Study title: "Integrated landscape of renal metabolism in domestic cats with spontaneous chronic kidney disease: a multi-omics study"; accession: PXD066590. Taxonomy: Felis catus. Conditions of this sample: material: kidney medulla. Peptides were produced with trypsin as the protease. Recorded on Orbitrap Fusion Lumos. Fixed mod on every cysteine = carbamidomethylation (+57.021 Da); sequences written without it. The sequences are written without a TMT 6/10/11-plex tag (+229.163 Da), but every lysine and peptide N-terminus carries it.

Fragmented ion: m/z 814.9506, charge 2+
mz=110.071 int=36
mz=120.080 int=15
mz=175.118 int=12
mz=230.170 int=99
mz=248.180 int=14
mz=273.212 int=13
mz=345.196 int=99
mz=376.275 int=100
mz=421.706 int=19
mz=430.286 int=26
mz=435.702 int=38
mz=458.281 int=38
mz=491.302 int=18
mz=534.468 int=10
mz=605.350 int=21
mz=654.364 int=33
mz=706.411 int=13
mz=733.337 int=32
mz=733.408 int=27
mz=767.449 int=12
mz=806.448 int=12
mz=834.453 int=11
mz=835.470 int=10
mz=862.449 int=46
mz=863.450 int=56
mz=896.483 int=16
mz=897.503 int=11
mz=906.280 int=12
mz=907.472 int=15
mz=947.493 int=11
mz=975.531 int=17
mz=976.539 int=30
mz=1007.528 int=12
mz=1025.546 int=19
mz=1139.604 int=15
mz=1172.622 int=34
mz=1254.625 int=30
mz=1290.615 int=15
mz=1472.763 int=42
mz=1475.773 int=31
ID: DIFQEIYDK [secure]
Chemical formula: C70[13C]8H119N13[15N]2O22; Mass error: +0.2 ppm; Share of listed intensity explained: 53%; Backbone bonds with an ion: 8 of 8; Protein: Isocitrate dehydrogenase [NADP] (IDH1, A0ABI7YFB6); Residues: 225-233; Stretches of unproven order: none
Matched peaks: y1 (376.28); b1 (345.20); tag ion (230.17); b5 (862.45); b2 (458.28); y3 (654.36); b4 (733.41); a2 (430.29); b3 (605.35); y2 (491.30); b6 (975.53); y5 (896.48); imm F (120.08); y4 (767.45); y6-NH3 (1007.53); a5 (834.45)